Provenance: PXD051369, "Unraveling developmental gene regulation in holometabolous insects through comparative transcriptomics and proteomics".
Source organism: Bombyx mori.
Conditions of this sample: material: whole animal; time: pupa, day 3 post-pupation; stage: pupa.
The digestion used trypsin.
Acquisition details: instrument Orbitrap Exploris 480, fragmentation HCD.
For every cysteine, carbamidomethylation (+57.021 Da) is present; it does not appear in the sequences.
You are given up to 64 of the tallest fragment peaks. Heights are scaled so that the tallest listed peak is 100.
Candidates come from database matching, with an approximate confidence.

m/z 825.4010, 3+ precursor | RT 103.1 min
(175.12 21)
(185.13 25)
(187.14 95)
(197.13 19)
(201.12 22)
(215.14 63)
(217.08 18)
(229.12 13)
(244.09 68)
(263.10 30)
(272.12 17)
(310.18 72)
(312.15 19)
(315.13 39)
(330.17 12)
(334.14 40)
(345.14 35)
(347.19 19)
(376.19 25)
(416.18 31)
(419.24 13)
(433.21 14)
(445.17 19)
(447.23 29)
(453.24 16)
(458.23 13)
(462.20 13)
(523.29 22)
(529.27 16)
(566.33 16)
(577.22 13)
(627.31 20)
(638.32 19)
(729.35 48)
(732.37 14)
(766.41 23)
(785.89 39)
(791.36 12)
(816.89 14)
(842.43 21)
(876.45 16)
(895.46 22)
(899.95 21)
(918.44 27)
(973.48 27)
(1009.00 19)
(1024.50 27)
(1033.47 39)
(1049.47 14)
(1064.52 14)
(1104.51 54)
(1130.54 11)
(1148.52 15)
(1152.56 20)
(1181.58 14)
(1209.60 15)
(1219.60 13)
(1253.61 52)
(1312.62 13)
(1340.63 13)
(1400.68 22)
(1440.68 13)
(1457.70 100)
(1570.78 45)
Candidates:
1) ITDQAFDILGFTQEEKDNVYK 0.45
2) LTDQAFDILGFTQEEKDNVYK 0.45
These differ only by I and L, which have the same mass.
Assigned peaks (top candidate): 1457.70 = y12 | 187.14 = a2 | 310.18 = y2 | 244.09 = DQ internal | 215.14 = b2 | 1253.61 = y10 | 729.35 = y12++ | 1570.78 = y13 | 334.14 = AFD internal | 785.89 = y13++ | 315.13 = DQA internal | 345.14 = TDQ internal | 416.18 = TDQA internal | 263.10 = FD internal | 447.23 = AFDI internal | 1024.50 = y8 | 973.48 = y16++ | 376.19 = FDI internal | 766.41 = y6 | 895.46 = y7 | 1400.68 = y11 | 523.29 = y4 | 201.12 = DI-CO internal | 899.95 = y15++ | 842.43 = y14++ | 1152.56 = y9 | 627.31 = y10++ | 197.13 = b2-H2O | 638.32 = y5 | 1009.00 = y17++ | 312.15 = b3-H2O | 217.08 = TD internal | 529.27 = b5 | 1064.52 = y18-NH3++ | 458.23 = b4 | 1440.68 = y12-NH3 | 462.20 = DQAF internal | 229.12 = DI internal | 791.36 = b7 | 330.17 = b3 | 1130.54 = y19++